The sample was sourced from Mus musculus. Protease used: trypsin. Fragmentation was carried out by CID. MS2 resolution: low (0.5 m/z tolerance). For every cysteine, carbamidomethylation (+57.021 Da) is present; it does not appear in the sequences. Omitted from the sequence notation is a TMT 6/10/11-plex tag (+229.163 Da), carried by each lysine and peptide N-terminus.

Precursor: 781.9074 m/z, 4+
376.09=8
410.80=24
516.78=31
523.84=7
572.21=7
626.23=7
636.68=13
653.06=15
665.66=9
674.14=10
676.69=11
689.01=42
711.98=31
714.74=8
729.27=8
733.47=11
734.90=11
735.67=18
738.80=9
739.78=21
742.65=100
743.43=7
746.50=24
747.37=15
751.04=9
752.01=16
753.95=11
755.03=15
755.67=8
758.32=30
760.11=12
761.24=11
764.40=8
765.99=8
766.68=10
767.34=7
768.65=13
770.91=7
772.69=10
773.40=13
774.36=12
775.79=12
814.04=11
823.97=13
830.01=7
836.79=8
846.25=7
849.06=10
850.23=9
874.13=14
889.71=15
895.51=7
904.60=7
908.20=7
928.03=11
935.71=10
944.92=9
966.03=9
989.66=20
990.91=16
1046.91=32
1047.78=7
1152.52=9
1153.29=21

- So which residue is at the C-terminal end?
  Lysine, K.

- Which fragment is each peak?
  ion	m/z
y1	376.09
y2	733.47
y3++	410.80
y4	935.71
y5++	516.78
b11++	823.97
b12++	889.71
b14++	1046.91
b16++	1153.29

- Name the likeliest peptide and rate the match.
  LEREEIMECQVMWEPDSKK, very high, 99%

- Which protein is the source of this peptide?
  Acetoacetyl-CoA synthetase (Aacs, Q9D2R0), residues 7 to 25.

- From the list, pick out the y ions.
  y1, y2, y3, y4 and y5.

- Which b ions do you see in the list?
  b11, b12, b14 and b16.